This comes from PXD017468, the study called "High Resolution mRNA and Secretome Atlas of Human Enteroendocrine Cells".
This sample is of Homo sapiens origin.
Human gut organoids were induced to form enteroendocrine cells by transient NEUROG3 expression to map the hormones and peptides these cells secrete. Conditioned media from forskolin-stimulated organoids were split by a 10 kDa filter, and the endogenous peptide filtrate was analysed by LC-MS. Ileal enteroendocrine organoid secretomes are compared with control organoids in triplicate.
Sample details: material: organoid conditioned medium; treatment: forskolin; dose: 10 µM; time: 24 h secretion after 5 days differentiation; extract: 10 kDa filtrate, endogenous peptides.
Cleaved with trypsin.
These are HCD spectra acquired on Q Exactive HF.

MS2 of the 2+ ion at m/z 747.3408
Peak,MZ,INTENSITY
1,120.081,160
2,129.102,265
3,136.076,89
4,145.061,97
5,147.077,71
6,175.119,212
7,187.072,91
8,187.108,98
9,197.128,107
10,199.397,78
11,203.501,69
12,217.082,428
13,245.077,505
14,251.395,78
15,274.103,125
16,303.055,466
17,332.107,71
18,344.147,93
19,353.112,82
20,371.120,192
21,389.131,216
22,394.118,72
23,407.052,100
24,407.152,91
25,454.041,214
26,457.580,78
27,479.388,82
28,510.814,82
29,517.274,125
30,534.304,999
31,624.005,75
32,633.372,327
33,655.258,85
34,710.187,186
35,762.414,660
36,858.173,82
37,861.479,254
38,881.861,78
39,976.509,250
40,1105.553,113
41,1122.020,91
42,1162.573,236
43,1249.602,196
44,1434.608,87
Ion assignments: 175.119 is y1; 534.304 is y4; 633.372 is y5; 762.414 is y6; 861.479 is y7; 976.509 is y8; 1105.553 is y9; 1162.573 is y10; 1249.602 is y11; 245.077 is b2; 332.107 is b3; 389.131 is b4; 517.274 is y4-NH3; 371.120 is b4-H2O; 217.082 is a2; 145.061 is SG internal; 187.072 is GE internal; 197.128 is VP internal; 274.103 is ESG internal; 344.147 is EDV internal; 136.076 is imm(Y)
Proposed sequence: DESGEDVEVPYVR, firm, 99%
Modifications: none
Theoretical neutral mass: 1492.6682 Da
Mass error: -0.7 ppm
Cleavages seen: 9 of 12
From protein: Ubiquitin-like modifier-activating enzyme 1 (UBA1, P22314)
Protein's organism: Homo sapiens
Measured neutral mass: 1492.667 Da
Cleavage: one end was not made by the enzyme
Order not fixed by the main ion series: D1-E2, P10-V12